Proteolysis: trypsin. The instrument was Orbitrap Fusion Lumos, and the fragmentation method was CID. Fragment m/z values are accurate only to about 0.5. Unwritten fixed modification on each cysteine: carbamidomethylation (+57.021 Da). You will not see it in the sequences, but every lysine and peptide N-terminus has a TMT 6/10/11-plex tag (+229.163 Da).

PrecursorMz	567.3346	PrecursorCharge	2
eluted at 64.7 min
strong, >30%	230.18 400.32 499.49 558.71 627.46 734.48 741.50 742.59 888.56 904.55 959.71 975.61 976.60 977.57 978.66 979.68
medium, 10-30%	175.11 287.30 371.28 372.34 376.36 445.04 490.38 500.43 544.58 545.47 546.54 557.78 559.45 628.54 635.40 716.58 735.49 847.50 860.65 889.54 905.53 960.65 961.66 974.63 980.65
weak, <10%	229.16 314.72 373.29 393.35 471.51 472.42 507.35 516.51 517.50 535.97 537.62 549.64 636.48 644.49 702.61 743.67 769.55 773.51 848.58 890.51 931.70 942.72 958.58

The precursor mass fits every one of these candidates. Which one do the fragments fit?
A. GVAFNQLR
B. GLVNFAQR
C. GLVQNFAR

Option C. b and y ions matched to peaks: 4 for A, 8 for B and 13 for C.

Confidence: firm, 99%
Fragment annotation: 741.50 (b5) | 627.46 (b4) | 558.71 (prec-H2O^2) | 959.71 (b7) | 499.49 (b3) | 888.56 (b6) | 400.32 (b2) | 742.59 (b5 13C) | 734.48 (y6) | 960.65 (b7 13C) | 175.11 (y1) | 889.54 (b6 13C) | 372.34 (a2) | 847.50 (y7) | 635.40 (y5) | 500.43 (b3 13C) | 628.54 (b4 13C) | 287.30 (b1) | 735.49 (y6 13C) | 507.35 (y4) | 848.58 (y7 13C) | 393.35 (y3) | 229.16 (y2-NH3) | 471.51 (a3) | 942.72 (b7-NH3) | 931.70 (a7) | 636.48 (y5 13C)